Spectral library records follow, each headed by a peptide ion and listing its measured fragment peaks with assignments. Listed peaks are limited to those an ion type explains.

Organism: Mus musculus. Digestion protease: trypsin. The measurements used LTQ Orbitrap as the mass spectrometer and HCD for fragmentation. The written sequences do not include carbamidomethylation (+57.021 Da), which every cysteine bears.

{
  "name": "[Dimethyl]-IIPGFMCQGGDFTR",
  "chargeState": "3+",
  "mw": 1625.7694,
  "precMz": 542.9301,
  "mz": [114.128, 120.081, 133.043, 155.082, 158.092, 175.119, 227.212, 255.207, 259.140, 276.167, 289.097, 302.150, 381.679, 406.208, 409.281, 423.235, 433.190, 462.187, 528.356, 538.262, 556.350, 593.222, 595.284, 635.278, 652.305, 687.393, 762.354, 763.339, 780.364, 923.370, 940.394],
  "intensity": [583, 147, 330, 137, 52, 160, 62, 270, 81, 82, 81, 504, 61, 51, 120, 429, 186, 42, 71, 78, 553, 37, 254, 54, 999, 92, 85, 397, 331, 72, 197],
  "ann": ["a1", "imm(F)", "imm(C(cam))", "int(PG)", "y1-NH3", "y1", "a2", "b2", "y2-NH3", "y2", "int(CQ)", "int(PGF)", "y7-H2O++", "y3-NH3", "b4", "y3", "int(PGFM)", "y8-NH3++", "a5", "y4", "b5", "int(PGFMC)", "y5", "y6-NH3", "y6", "b6", "y7-H2O", "y7-NH3", "y7", "y8-NH3", "y8"]
}
Probability: 90%

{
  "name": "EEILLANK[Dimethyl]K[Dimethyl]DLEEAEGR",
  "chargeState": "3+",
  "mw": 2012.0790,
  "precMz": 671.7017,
  "mz": [175.119, 199.179, 227.175, 231.098, 232.141, 241.081, 259.093, 354.165, 372.177, 432.222, 561.262, 615.843, 708.377, 764.922, 803.391, 821.465, 878.007, 918.421, 1074.543],
  "intensity": [610, 138, 179, 335, 346, 277, 697, 131, 224, 186, 150, 134, 848, 999, 292, 858, 230, 264, 260],
  "ann": ["y1", "int(IL-CO)", "int(IL)", "a2", "y2", "b2-H2O", "b2", "b3-H2O", "b3", "y4", "y5", "y10++", "y12++", "y13++", "y7", "y14++", "y15++", "y8", "y9"]
}
Probability: 90%

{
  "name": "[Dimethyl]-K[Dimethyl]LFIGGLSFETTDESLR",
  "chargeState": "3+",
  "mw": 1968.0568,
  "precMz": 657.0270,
  "mz": [120.081, 157.170, 175.119, 277.117, 375.236, 427.775, 504.278, 615.425, 619.305, 672.444, 720.354, 757.536, 785.530, 821.401, 854.551, 872.560, 932.435, 950.441, 1097.515],
  "intensity": [999, 390, 291, 95, 254, 91, 485, 149, 321, 606, 409, 220, 398, 795, 551, 325, 233, 384, 113],
  "ann": ["imm(F)", "a1", "y1", "int(FE)", "y3", "b8-H2O++", "y4", "b5", "y5", "b6", "y6", "a7", "b7", "y7", "b8-H2O", "b8", "y8-H2O", "y8", "y9"]
}
Probability: 90%

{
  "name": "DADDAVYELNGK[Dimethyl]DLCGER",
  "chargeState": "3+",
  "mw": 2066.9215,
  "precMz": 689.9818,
  "mz": [136.076, 159.077, 175.119, 187.071, 231.061, 235.144, 263.139, 265.119, 284.088, 286.140, 293.114, 302.099, 399.115, 417.126, 481.741, 488.163, 521.213, 538.761, 595.304, 634.299, 650.820, 659.826, 732.847, 733.354, 741.358, 749.325, 790.892, 826.411, 883.923, 884.424, 905.451, 941.437, 962.475, 1059.490, 1076.517, 1189.601, 1318.645, 1481.710],
  "intensity": [323, 927, 269, 611, 203, 141, 98, 191, 105, 83, 288, 661, 94, 218, 127, 167, 107, 198, 432, 508, 114, 288, 127, 128, 999, 232, 383, 197, 95, 119, 77, 105, 286, 108, 347, 214, 155, 111],
  "ann": ["imm(Y)", "a2", "y1", "b2", "int(DD)", "int(VY-CO)", "int(VY)", "int(YE-CO)", "b3-H2O", "int(DAV)", "int(YE)", "b3", "b4-H2O", "b4", "y8++", "b5", "y4", "y9++", "y10++", "y5", "y11-H2O++", "y11++", "y12-NH3++", "y12-NH3++ 13C", "y12++", "y6", "y13++", "y14++", "y15++", "y15++ 13C", "y7", "y16++", "y8", "y9-NH3", "y9", "y10", "y11", "y12"]
}
Probability: 90%

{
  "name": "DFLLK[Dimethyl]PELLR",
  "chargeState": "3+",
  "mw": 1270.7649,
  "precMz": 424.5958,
  "mz": [120.081, 158.092, 175.119, 199.181, 227.102, 227.174, 235.108, 245.092, 263.103, 271.176, 288.205, 314.195, 340.186, 383.301, 392.258, 401.288, 448.800, 496.313, 505.343, 530.329, 627.383, 783.509, 896.590],
  "intensity": [372, 47, 254, 85, 84, 35, 999, 41, 117, 40, 31, 44, 95, 123, 219, 132, 345, 40, 476, 69, 996, 119, 25],
  "ann": ["imm(F)", "y1-NH3", "y1", "int(LL-CO)", "int(PE)", "int(LL)", "a2", "b2-H2O", "b2", "y2-NH3", "y2", "y5++", "int(PEL)", "int(LLK[Dimethyl])", "y6++", "y3", "y7++", "int(LK[Dimethyl]PE)", "y8++", "y4", "y5", "y6", "y7"]
}
Probability: 90%